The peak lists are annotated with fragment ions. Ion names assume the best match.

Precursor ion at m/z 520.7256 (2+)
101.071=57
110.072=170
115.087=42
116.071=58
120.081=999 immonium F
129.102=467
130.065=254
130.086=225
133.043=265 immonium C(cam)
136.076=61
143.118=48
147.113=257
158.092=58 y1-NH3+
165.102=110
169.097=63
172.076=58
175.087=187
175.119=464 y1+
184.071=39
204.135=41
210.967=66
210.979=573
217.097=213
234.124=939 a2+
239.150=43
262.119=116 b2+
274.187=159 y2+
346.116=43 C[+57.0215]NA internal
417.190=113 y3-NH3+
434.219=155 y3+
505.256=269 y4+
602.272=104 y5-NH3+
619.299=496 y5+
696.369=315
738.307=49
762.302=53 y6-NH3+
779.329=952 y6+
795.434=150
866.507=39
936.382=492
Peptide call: NFC[+57.0215]NAC[+57.0215]VR [very strong, 99%]
Elemental formula: C41H65N15O13S2; Monoisotopic mass: 1039.4328 Da; Intensity explained: 56%; Cleavages seen: 6 of 7; Order not shown by the fragments: N1-F2

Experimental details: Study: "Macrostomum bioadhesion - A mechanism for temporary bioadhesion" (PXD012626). The origin of the sample is Macrostomum lignano. Sample conditions: strain: DV1; material: tail tissue; extract: deglycosylated. Cleaved with trypsin. Instrument and fragmentation method: Q Exactive, HCD.